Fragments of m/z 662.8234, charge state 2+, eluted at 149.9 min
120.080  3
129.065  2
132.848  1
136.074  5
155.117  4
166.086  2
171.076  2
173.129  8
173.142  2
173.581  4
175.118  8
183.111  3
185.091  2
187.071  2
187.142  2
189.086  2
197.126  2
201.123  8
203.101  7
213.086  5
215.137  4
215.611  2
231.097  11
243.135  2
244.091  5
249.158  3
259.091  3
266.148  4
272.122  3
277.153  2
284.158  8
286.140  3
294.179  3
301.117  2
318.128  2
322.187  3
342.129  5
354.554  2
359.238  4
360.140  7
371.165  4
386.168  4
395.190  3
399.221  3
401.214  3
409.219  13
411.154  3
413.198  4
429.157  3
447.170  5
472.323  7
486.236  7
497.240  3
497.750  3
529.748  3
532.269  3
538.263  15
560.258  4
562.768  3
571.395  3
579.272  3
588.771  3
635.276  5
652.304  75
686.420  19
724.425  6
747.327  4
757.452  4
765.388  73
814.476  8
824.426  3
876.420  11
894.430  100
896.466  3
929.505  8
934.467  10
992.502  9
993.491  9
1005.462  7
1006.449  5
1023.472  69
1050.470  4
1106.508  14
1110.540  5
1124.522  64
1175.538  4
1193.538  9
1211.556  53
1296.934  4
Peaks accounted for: 175.118 = y1+, 322.187 = y2+, 409.219 = y3+, 538.263 = y4+, 652.304 = y5+, 765.388 = y6+, 894.430 = y7+, 1023.472 = y8+, 1124.522 = y9+, 562.768 = y9++, 1211.556 = y10+, 201.123 = b2+, 560.258 = b5+, 635.276 = y5-NH3+, 876.420 = y7-H2O+, 1005.462 = y8-H2O+, 1006.449 = y8-NH3+, 1106.508 = y9-H2O+, 1193.538 = y10-H2O+, 183.111 = b2-H2O+, 284.158 = b3-H2O+, 413.198 = b4-H2O+, 173.129 = a2+, 171.076 = ST-H2O internal, 189.086 = ST internal, 203.101 = TE-CO internal, 213.086 = TE-H2O internal, 215.137 = EI-CO internal, 231.097 = TE internal, 243.135 = EI internal, 244.091 = NE internal, 259.091 = EE internal, 318.128 = STE internal, 342.129 = TEE-H2O internal, 360.140 = TEE internal, 447.170 = STEE internal, 120.080 = imm(F)
Assignment: LSTEEINESFR
Reliability: 99%
Modifications: none; Formula: C56H89N15O22; Monoisotopic mass: 1323.6307 Da; Mass error: +1.2 ppm; Intensity explained: 74%; Cleavages seen: 10 of 10; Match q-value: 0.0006; Measured neutral mass: 1323.632 Da; Residues the ladder does not order: none

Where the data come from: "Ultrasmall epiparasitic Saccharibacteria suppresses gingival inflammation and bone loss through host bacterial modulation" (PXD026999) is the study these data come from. Organism(s): Schaalia odontolytica. Sample conditions: material: cell wall; medium: brain heart infusion (BHI) broth; time: 24 h growth; extract: mutanolysin-released cell wall proteins. Digestion protease: trypsin. The peptides were measured on Orbitrap Fusion.